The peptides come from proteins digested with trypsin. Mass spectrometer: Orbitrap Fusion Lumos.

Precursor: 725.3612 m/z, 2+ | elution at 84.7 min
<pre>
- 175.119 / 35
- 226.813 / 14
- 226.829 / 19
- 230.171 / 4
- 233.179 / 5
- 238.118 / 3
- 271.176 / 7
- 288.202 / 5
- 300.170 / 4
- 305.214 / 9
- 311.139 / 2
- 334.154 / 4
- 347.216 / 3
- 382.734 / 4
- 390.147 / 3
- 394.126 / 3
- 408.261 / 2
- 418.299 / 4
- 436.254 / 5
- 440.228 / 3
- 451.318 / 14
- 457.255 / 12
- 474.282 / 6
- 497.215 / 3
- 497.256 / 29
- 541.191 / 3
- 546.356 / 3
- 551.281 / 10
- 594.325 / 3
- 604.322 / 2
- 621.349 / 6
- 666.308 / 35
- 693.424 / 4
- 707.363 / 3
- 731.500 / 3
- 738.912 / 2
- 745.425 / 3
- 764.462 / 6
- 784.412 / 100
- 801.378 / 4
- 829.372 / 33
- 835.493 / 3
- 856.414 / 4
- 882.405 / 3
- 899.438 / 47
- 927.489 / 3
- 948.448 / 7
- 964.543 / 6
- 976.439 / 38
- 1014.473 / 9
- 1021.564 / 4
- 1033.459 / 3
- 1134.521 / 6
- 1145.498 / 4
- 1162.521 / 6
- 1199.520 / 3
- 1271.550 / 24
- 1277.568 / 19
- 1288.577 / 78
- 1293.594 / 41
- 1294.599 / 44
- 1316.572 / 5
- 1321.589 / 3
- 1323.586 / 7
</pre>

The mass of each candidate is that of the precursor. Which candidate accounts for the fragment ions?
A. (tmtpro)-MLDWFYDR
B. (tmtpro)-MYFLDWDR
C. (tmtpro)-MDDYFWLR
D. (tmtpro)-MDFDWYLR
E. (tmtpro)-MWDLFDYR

Answer: C
b and y ion matches: 3 for A, 3 for B, 13 for C, 7 for D and 3 for E.

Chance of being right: 0.99
What each peak is:
* 175.119 = y1
* 271.176 = y2-NH3
* 288.202 = y2
* 300.170 = internal WL
* 305.214 = intact tag
* 311.139 = internal YF
* 334.154 = internal FW
* 394.126 = internal DDY
* 408.261 = a1
* 436.254 = b1
* 457.255 = y3-NH3
* 474.282 = y3
* 497.215 = internal YFW
* 541.191 = internal DDYF
* 551.281 = b2
* 604.322 = y4-NH3
* 621.349 = y4
* 666.308 = b3
* 784.412 = y5
* 801.378 = a4
* 829.372 = b4
* 882.405 = y6-NH3
* 899.438 = y6
* 948.448 = a5
* 976.439 = b5
* 1014.473 = y7
* 1134.521 = a6
* 1162.521 = b6